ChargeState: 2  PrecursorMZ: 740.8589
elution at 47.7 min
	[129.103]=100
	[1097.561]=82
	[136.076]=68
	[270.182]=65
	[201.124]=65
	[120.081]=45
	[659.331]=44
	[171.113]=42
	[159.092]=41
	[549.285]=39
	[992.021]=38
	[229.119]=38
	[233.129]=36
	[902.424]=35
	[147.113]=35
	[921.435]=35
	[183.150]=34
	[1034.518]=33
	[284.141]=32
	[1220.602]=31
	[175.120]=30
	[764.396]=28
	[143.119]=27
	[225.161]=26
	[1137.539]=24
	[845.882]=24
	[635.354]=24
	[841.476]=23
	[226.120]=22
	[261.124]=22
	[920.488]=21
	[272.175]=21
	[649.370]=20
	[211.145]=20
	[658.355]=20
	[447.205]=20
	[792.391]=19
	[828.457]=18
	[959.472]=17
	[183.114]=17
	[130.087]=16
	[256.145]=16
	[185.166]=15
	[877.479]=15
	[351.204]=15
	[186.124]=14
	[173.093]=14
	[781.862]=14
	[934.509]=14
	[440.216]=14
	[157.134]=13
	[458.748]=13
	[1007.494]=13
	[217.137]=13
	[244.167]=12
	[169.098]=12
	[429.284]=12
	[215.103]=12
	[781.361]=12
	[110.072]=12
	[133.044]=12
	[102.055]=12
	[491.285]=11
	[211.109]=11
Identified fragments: 147.11 -> y1 | 491.29 -> y4 | 792.39 -> y6 | 921.44 -> y7 | 1034.52 -> y8 | 1220.60 -> y9 | 659.33 -> y10++ | 261.12 -> b2 | 447.21 -> b3 | 129.10 -> y1-H2O | 130.09 -> y1-NH3 | 233.13 -> a2 | 102.06 -> Imm-E | 136.08 -> Imm-Y | 159.09 -> Imm-W
Possible peptides:
- YPWIEWDESKK, probability 99%
Mods: none
Calculated monoisotopic mass: 1479.7034 Da
Precursor error: -0.1 ppm
Explained intensity: 31%
Backbone bonds with an ion: 7 of 10
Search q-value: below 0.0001
Residues the ladder does not order: W6-D7, E8-K10
Likely co-fragmented peptide: EVIGC[+57.0215]GDIGAGVGFK, 2+, precursor 739.87. Ions: 229.12 -> b2 | 351.20 -> y3 | 635.35 -> y7 | 920.49 -> y10 | 1137.54 -> y12

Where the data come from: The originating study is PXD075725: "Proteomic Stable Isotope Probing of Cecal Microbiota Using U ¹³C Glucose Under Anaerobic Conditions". Sample details: organism: mouse cecal microbiota; treatment: 100% U-13C glucose labelling; medium: deoxygenated M9 medium with 0.3 g/L sodium thioglycolate; setting: anaerobic incubation. The proteins underwent trypsin digestion. Instrument and fragmentation method: Orbitrap Fusion Lumos, HCD.